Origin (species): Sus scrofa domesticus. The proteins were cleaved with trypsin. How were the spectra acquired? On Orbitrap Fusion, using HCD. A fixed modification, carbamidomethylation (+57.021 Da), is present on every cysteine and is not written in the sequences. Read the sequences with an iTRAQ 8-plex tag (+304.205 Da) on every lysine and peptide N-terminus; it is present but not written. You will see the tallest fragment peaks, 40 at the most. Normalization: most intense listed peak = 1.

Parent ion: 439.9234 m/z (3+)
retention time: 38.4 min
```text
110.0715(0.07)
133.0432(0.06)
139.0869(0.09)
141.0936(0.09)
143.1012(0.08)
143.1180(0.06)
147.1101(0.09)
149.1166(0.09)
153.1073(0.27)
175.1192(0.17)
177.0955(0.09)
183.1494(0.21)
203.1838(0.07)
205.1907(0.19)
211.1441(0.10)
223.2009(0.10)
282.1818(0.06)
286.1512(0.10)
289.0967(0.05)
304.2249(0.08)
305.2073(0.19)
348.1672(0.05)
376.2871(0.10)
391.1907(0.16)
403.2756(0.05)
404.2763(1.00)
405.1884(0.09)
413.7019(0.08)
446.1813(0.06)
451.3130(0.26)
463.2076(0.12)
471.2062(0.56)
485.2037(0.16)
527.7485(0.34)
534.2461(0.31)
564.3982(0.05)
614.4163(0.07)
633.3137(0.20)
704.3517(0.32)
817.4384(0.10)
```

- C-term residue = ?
  Residue: arginine (R).

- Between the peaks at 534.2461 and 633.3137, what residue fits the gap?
  Here the gap is 99.0676, a match for valine (V) with its residue mass of 99.0684.

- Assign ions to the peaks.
  175.1192: y1; 463.2076: y3; 534.2461: y4; 633.3137: y5; 704.3517: y6; 817.4384: y7; 614.4163: b3; 286.1512: y2-NH3; 446.1813: y3-NH3; 376.2871: a1; 282.1818: int(PLA); 133.0432: C(cam) immonium

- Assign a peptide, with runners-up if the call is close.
  #1 VPLAVACQR - very strong

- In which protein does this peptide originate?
  Plectin (A0A8D0NHE9), residues 4242 to 4250 (shared; other genes: 28).

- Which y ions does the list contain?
  y1, y3, y4, y5, y6 and y7.